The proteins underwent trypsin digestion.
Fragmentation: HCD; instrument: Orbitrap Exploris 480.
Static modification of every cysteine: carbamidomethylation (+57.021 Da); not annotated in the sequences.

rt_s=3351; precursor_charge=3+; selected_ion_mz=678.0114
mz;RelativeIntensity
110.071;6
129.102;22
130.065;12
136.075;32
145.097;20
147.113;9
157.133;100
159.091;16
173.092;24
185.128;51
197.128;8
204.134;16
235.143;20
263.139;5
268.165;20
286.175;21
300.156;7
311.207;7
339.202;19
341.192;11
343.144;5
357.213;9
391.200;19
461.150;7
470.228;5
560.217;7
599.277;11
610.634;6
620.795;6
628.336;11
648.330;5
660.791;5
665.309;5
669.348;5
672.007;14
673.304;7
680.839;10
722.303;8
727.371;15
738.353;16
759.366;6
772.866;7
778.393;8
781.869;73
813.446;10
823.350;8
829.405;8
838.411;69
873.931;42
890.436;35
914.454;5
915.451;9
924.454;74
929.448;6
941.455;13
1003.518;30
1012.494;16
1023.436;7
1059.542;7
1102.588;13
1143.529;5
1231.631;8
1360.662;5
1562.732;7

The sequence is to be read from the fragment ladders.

Precursor: m/z 678.0114; charge: 3+; neutral mass: 2031.012 Da.

y series, C-terminal residue first, counted from water plus a proton (19.018):
y1 147.113: +128.095 = K
y2 204.134: +57.021 = G
y3 341.192: +137.058 = H
y5 599.277: +258.085 = a gap consistent with E + E
y6 727.371: +128.094 = K
y7 890.436: +163.065 = Y
y8 1003.518: +113.082 = L/I
y9 1102.588: +99.070 = V
y10 1231.631: +129.043 = E
y11 1360.662: +129.031 = E
y13 1562.732: +202.070 = a gap (could be A + M, or D + S, in either order)
Final y -> MH+: 469.29 = an unassigned stretch

With a proton (1.007) as the starting point, the b ladder from the N-terminus reads:
b2 185.128: +184.121 = a gap (could be A + L/I, in either order)
b3 286.175: +101.047 = T
b4 357.213: +71.038 = A

Joining the ladders at b 357.213 and y 1562.732: 113.08 = L/I

That gives [gap 184.121]TAL[gap 202.070]EEVLYK[gap 258.085]HGK; these steps do not settle the rest. Leu and Ile weigh the same, so both are written L.

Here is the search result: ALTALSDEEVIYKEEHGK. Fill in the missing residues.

184.121 Da is AL, whose residues add up to 184.121.
202.070 Da is SD, whose residues add up to 202.059.
258.085 Da is EE, whose residues add up to 258.085.
Total: 2031.016 Da calculated, 2031.012 Da from the precursor.

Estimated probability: 0.99
Annotated peaks:
110.071,H immonium
129.102,y1-H2O
136.075,Y immonium
145.097,int(TA-CO)
147.113,y1
157.133,a2
173.092,int(TA)
185.128,b2
204.134,y2
268.165,b3-H2O
286.175,b3
339.202,b4-H2O
341.192,y3
357.213,b4
461.150,int(SDEE)
599.277,y5
672.007,precursor-H2O(3+)
680.839,y11(2+)
727.371,y6
738.353,y12(2+)
772.866,y13-H2O(2+)
781.869,y13(2+)
829.405,y14-H2O(2+)
838.411,y14(2+)
873.931,y15(2+)
890.436,y7
915.451,y16-H2O(2+)
924.454,y16(2+)
1003.518,y8
1102.588,y9
1231.631,y10
1360.662,y11
1562.732,y13
Probable second peptide in the scan: NPMAYLNTTSDK, 2+, precursor 677.82. Ions: b3 343.144, y6 665.309, y7 778.393, y8 941.455, y9 1012.494, y10 1143.529